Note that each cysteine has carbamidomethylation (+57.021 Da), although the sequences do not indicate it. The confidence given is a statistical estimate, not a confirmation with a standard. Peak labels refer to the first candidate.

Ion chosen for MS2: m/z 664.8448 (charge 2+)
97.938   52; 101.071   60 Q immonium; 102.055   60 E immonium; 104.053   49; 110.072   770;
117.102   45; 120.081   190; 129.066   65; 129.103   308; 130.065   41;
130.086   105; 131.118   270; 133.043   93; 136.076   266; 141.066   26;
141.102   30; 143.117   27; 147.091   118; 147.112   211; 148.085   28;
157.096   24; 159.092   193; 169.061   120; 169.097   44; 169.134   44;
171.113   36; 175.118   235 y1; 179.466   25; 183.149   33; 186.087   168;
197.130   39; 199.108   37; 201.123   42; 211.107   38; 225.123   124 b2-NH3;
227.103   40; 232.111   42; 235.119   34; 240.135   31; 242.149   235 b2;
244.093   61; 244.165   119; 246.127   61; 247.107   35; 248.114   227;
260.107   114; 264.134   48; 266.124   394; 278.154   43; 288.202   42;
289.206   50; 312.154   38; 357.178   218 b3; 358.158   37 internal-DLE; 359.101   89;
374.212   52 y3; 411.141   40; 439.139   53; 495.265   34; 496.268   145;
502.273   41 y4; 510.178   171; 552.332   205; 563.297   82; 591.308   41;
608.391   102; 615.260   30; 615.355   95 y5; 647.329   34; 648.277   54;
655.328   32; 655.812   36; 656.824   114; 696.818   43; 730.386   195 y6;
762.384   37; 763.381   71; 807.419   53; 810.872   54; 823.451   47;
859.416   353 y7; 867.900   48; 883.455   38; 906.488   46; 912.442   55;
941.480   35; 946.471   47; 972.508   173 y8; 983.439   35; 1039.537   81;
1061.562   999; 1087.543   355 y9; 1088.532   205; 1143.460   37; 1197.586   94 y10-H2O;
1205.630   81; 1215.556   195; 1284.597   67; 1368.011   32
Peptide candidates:
#1 LQDLEDLQAQR (99%)
Mods: none
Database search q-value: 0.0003
Source protein: Uncharacterized protein (NEMVEDRAFT_v1g246748, A7SQE6)
Position in protein: 317-327
Species: Nematostella vectensis
Precursor neutral mass: 1327.675 Da
Order not shown by the fragments: L1-Q2, A9-Q10

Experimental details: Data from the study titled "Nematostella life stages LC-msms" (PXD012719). Sample from Nematostella vectensis. Eggs dejellied with cysteine; lysis in 8 M urea/ammonium bicarbonate, DTT/iodoacetamide, trypsin digestion, C18 StageTip desalting; nanoUHPLC 180-min gradient on 50 cm PepMap C18, Q Exactive Plus, data-dependent top-15 HCD. For digestion, trypsin was used. Where isotope peaks gave a fragment's charge, it was converted to its singly charged m/z.